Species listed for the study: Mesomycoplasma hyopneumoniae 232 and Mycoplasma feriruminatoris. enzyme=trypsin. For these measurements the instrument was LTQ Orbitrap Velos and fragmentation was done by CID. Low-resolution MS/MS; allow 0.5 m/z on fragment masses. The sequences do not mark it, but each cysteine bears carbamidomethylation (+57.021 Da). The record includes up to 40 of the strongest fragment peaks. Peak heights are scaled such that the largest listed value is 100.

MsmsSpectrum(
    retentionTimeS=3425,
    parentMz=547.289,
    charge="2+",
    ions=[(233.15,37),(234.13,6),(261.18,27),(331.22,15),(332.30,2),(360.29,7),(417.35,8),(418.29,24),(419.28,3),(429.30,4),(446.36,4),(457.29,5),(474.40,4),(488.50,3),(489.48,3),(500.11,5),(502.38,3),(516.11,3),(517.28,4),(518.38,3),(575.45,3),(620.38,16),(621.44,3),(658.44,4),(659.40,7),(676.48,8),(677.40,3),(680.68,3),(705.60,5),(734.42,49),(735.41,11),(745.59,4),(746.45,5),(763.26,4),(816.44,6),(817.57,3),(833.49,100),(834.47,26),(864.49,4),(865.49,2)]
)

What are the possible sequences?
FIVNAMSPSK
Confidence: very strong, 99%
Runners-up: none

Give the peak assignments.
{"a2": 233.15, "b2": 261.18, "y3": 331.22, "b3": 360.29, "y8(2+)": 417.35, "y4": 418.29, "y4 isotope": 419.28, "a4": 446.36, "b4-NH3": 457.29, "b4": 474.40, "y6": 620.38, "y6 isotope": 621.44, "b6-H2O": 658.44, "b6-NH3": 659.40, "b6": 676.48, "b6 isotope": 677.40, "y7": 734.42, "y7 isotope": 735.41, "b7-NH3": 746.45, "y8-NH3": 816.44, "y8-NH3 isotope": 817.57, "y8": 833.49, "y8 isotope": 834.47}

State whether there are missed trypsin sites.
Zero missed sites.

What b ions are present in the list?
b2, b3, b4 and b6.

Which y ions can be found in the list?
y3, y4, y6, y7 and y8.

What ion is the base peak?
Identity of m/z 833.49: y8 - the last 8 residues (VNAMSPSK), charge 1+.